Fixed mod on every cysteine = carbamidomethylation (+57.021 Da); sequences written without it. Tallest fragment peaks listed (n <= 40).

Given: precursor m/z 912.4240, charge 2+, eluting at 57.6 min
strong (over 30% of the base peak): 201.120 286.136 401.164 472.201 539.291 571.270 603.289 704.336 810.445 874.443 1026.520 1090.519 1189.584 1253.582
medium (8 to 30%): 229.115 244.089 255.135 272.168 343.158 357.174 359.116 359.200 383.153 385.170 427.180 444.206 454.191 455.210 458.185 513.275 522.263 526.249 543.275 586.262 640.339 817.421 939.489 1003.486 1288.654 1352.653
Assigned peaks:
272.168: y2 +PR
359.200: y3 +S
603.289: y5 +PM[Oxidation]
704.336: y6 +T
817.421: y7 +L
874.443: y8 +G
1003.486: y9 +E
1090.519: y10 +S
1253.582: y11 +Y
1352.653: y12 +V
229.115: b2 +DL
286.136: b3 +G
401.164: b4 +D
472.201: b5 +A
571.270: b6 +V
539.291: y5-CH4SO
586.262: y5-NH3
640.339: y6-CH4SO
810.445: y8-CH4SO
939.489: y9-CH4SO
1026.520: y10-CH4SO
1189.584: y11-CH4SO
1288.654: y12-CH4SO
383.153: b4-H2O
454.191: b5-H2O
201.120: a2
444.206: a5
543.275: a6
343.158: int(GDAV)
357.174: int(LGDA)
Ranked matches:
1) DLGDAVYSEGLTPM[Oxidation]SPR, 98%
Chemical formula: C77H122N20O29S
Monoisotopic mass: 1822.8407 Da
Explained intensity: 88%
Backbone bonds with an ion: 13 of 16
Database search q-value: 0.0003
Measured neutral mass: 1822.833 Da
Residues the ladder does not order: D1-L2, P13-M14, P16-R17

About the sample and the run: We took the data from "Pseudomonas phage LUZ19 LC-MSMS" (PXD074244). The sample originates from Pseudomonas phage LUZ19. Digestion: trypsin. Acquisition was done on impact II.